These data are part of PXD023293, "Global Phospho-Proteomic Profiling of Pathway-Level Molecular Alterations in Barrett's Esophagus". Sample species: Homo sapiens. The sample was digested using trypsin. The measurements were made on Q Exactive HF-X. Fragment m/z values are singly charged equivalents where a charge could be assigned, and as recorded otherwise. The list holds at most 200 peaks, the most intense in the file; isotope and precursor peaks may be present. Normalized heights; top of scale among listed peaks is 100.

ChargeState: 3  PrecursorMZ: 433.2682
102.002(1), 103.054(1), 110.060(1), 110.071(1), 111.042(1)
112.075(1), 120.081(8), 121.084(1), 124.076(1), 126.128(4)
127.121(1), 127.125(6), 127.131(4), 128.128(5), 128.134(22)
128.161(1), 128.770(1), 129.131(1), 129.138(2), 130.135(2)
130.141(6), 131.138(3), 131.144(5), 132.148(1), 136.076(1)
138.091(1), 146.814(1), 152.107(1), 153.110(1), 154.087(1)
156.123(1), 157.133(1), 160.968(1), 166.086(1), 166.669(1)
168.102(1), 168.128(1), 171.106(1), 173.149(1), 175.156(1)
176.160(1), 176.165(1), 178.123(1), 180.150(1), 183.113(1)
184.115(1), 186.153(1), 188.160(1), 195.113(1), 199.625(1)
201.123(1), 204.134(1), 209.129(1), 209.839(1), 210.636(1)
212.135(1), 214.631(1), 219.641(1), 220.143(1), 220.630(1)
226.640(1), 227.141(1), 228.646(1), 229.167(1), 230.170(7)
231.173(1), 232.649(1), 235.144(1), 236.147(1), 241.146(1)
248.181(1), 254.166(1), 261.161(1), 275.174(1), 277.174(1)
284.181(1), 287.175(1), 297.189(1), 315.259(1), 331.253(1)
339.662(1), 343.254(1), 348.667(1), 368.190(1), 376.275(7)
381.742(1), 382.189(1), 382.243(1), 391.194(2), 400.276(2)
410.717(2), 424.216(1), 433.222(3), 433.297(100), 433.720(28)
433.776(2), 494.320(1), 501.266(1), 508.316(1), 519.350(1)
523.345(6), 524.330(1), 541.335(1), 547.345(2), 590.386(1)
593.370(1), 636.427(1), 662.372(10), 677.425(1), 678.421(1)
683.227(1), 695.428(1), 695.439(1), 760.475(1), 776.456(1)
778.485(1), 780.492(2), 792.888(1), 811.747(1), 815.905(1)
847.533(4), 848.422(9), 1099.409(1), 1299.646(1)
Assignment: [+229.1629]-LGFDLFK[+229.1629] (98%)
Modifications: a TMT 6/10/11-plex tag on the N-terminus and a TMT 6/10/11-plex tag on K7
Formula: C58[13C]8H102N10[15N]2O14
Monoisotopic mass: 1296.7848 Da
Precursor error: -1.5 ppm
Bond coverage: 6 of 6
Precursor neutral mass: 1296.783 Da
Order not shown by the fragments: none
Assigned peaks:
120.081: Imm-F
121.084: Imm-F isotope
126.128: reporter ion
127.121: reporter ion
127.125: reporter ion
127.131: reporter ion
128.128: reporter ion
128.134: reporter ion
129.131: reporter ion
129.138: reporter ion
130.135: reporter ion
130.141: reporter ion
131.138: reporter ion
131.144: reporter ion
132.148: reporter ion isotope
230.170: tag ion
231.173: tag ion isotope
261.161: internal LF
315.259: a1
343.254: b1
376.275: y1
400.276: b2
519.350: a3
523.345: y2
547.345: b3
636.427: y3
662.372: b4